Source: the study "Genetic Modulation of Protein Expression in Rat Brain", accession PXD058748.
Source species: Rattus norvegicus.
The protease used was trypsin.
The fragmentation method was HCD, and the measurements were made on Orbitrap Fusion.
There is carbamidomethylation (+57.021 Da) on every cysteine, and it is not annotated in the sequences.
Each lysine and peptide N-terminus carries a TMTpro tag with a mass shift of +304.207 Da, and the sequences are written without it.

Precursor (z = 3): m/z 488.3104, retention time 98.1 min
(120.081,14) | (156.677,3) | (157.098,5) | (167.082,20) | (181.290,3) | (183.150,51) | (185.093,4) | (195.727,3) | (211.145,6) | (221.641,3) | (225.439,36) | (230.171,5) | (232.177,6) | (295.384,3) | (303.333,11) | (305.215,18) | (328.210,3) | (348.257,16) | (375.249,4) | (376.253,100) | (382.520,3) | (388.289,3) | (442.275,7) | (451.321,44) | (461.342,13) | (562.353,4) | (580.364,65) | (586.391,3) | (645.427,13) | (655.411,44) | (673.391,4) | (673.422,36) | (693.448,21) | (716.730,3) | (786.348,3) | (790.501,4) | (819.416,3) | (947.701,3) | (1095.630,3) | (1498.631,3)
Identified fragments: 451.321 (y1) | 580.364 (y2) | 693.448 (y3) | 790.501 (y4) | 376.253 (b1) | 586.391 (b3) | 673.422 (b4) | 562.353 (y2-H2O) | 655.411 (b4-H2O) | 348.257 (a1) | 461.342 (a2) | 645.427 (a4) | 157.098 (int(PS-CO)) | 167.082 (int(PS-H2O)) | 183.150 (int(LP-CO)) | 185.093 (int(PS)) | 211.145 (int(LP)) | 305.215 (intact tag)
Proposed peptide: ALPSPIEK
Est. probability: 99%
Error: +2.8 ppm
Share of listed intensity explained: 78%
Backbone bonds with an ion: 6 of 7
Neutral mass: 1461.909 Da
Stretches of unproven order: L2-P3